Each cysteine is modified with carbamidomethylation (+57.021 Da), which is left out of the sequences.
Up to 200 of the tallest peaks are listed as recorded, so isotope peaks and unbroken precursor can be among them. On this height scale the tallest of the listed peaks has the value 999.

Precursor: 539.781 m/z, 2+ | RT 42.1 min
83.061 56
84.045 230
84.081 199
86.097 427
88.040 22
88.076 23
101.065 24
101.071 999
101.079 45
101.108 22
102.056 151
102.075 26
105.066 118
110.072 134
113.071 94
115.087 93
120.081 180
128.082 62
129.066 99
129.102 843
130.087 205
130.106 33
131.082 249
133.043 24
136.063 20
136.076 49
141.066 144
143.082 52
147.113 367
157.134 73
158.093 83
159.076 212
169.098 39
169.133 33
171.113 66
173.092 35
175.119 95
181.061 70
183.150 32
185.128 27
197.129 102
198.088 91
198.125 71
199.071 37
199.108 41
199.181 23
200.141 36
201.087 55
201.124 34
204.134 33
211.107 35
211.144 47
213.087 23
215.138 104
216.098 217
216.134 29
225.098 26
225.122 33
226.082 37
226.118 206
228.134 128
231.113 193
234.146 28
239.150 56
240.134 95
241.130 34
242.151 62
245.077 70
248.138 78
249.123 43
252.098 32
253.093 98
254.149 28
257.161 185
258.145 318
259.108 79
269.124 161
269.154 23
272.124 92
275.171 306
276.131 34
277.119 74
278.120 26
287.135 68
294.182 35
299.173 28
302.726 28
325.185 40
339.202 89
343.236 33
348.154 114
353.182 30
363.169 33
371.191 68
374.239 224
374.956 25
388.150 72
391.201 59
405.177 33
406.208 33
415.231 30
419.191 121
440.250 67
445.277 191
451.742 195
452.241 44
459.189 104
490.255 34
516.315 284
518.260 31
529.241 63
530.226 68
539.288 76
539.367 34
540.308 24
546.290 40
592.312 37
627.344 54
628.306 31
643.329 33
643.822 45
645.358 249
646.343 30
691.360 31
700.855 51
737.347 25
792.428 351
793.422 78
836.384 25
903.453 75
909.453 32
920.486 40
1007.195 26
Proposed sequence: ASQFEAAVQK (99%)
Chemical formula: C47H75N13O16
Matched intensity: 55%
Bonds covered: 8 of 9
From protein: SGTA homodimerisation domain-containing protein (sgt-1, Q21746)
Residues: 118-127
Taxon: Caenorhabditis elegans
Observed mass: 1077.547 Da
Residues the ladder does not order: A1-S2
Fragment assignments: imm. E-H2O at 84.045, imm. K-NH3 at 84.081, imm. Q at 101.071, imm. K at 101.108, imm. E at 102.056, imm. F at 120.081, y1-H2O at 129.102, y1-NH3 at 130.087, y1-H2O 13C at 130.106, a2 at 131.082, b2-H2O at 141.066, y1 at 147.113, b2 at 159.076, internal AAV at 242.151, y2-H2O at 257.161, y2-NH3 at 258.145, b3-H2O at 269.124, internal EAA at 272.124, y2 at 275.171, b3 at 287.135, internal AVQ at 299.173, internal FEA at 348.154, internal SQF at 363.169, internal EAAV at 371.191, y3 at 374.239, internal QFE at 405.177, internal FEAA at 419.191, y4 at 445.277, y8-H2O^2+ at 451.742, y8-H2O^2+ 13C at 452.241, y5 at 516.315, y6-H2O at 627.344, y6 at 645.358, y7 at 792.428, y8-NH3 at 903.453, y8 at 920.486

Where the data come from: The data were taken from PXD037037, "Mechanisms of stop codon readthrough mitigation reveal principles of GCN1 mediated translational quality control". The study's record names Caenorhabditis elegans and Homo sapiens. Proteins were subjected to digestion with trypsin. Measured on Q Exactive HF (HCD).